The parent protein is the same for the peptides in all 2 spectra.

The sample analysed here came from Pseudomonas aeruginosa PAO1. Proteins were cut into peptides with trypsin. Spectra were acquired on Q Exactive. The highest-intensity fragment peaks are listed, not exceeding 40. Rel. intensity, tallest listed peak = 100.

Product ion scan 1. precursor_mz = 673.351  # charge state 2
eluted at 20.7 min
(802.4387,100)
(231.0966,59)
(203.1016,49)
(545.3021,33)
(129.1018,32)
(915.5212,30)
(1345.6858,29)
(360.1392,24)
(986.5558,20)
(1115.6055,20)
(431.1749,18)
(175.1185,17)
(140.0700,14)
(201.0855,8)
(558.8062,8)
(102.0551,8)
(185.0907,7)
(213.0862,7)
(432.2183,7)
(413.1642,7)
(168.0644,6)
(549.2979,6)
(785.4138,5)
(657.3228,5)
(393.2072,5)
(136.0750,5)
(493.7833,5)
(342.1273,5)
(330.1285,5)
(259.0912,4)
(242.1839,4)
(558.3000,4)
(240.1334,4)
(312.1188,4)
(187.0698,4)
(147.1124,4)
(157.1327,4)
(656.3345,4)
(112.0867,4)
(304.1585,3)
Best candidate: TEEAIKELQER, 99%
Identified fragments:
- y6, 802.4387
- b2, 231.0966
- a2, 203.1016
- y4, 545.3021
- y7, 915.5212
- precursor, 1345.6858
- b3, 360.1392
- y8, 986.5558
- y9, 1115.6055
- b4, 431.1749
- y1, 175.1185
- EA internal, 201.0855
- Imm-E, 102.0551
- b2-H2O, 213.0862
- y3, 432.2183
- b4-H2O, 413.1642
- y9-H2O²⁺, 549.2979
- y6-NH3, 785.4138
- y5-NH3, 657.3228
- y6-NH3²⁺, 393.2072
- y8²⁺, 493.7833
- b3-H2O, 342.1273
- EEA internal, 330.1285
- EE internal, 259.0912
- IK internal, 242.1839
- y9²⁺, 558.3000
- EEA-H2O internal, 312.1188
- y5-H2O, 656.3345
- Imm-R-NH3, 112.0867
- y2, 304.1585

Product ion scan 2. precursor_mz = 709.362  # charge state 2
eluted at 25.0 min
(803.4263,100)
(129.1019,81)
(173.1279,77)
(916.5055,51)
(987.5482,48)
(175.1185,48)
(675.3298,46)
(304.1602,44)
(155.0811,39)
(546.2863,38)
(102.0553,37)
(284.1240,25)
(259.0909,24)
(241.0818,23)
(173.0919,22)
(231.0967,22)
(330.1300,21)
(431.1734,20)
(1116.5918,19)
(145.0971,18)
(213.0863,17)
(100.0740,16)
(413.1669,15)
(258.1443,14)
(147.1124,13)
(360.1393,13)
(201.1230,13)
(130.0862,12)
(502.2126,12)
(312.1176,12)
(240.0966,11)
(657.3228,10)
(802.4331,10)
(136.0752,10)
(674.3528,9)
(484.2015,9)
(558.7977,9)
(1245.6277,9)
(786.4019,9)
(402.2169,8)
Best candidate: ATEEAIKELQ[Deamidated]ER, 98%
Identified fragments:
- y6, 803.4263
- y7, 916.5055
- y8, 987.5482
- y1, 175.1185
- y5, 675.3298
- y2, 304.1602
- b2-H2O, 155.0811
- y4, 546.2863
- Imm-E, 102.0553
- b3-H2O, 284.1240
- EE internal, 259.0909
- EE-H2O internal, 241.0818
- b2, 173.0919
- TE internal, 231.0967
- EEA internal, 330.1300
- b4, 431.1734
- y9, 1116.5918
- a2, 145.0971
- TE-H2O internal, 213.0863
- b4-H2O, 413.1669
- KE internal, 258.1443
- TEE internal, 360.1393
- b5, 502.2126
- EEA-H2O internal, 312.1176
- y5-H2O, 657.3228
- b5-H2O, 484.2015
- y9²⁺, 558.7977
- y10, 1245.6277
- y6-NH3, 786.4019
- y6²⁺, 402.2169

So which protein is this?
MvaT (mvaT, Q9HW86).

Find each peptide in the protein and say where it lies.
ATEEAIKELQER (9-20), TEEAIKELQER (10-20).

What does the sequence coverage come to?
12 of 124 residues, which is 10%.